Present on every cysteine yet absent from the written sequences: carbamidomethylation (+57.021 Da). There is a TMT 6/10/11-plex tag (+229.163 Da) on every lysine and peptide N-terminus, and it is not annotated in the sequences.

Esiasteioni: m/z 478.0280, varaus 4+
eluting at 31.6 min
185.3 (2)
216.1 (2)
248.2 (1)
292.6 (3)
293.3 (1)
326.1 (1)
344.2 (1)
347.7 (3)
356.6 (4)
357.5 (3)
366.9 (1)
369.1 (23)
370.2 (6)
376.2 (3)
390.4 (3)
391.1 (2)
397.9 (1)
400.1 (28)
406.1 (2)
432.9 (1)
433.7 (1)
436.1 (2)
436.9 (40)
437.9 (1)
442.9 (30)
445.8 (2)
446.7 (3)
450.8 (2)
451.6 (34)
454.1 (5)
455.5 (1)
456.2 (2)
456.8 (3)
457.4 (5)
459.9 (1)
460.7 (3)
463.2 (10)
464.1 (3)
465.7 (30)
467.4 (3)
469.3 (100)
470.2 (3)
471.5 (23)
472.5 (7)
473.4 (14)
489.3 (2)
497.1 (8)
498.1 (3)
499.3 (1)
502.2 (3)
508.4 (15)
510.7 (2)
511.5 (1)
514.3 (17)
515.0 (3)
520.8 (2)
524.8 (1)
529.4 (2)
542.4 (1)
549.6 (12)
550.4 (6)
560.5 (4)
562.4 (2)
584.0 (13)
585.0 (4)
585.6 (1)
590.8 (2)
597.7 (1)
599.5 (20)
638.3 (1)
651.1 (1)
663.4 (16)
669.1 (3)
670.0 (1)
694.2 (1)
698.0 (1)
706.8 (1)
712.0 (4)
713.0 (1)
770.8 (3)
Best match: VDAKPEVQSQPPR
Confidence: 0.99
PTMs: only the fixed ones
Molecular formula: C78[13C]8H143N21[15N]2O25
Calculated mass: 1908.0835 Da
Mass error: -0.3 ppm
Matched intensity: 32%
Cleavages seen: 6 of 12
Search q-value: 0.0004
Protein: Ras GTPase-activating protein-binding protein 2 (G3bp2, P97379)
Precursor neutral mass: 1908.083 Da
What each peak is:
356.6  y6++
369.1  y3
370.2  y3 M+1
406.1  y7++
436.9  b4++
465.7  y10+++
473.4  precursor-H2O++++
549.6  b6++
584.0  y5
585.0  y5 M+1
599.5  b7++
663.4  b8++
770.8  b10++

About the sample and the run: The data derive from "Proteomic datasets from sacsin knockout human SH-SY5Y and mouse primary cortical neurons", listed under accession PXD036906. The biological material was derived from Mus musculus. enzyme=trypsin. Peptides were fragmented with CID. Fragment m/z values are accurate only to about 0.5.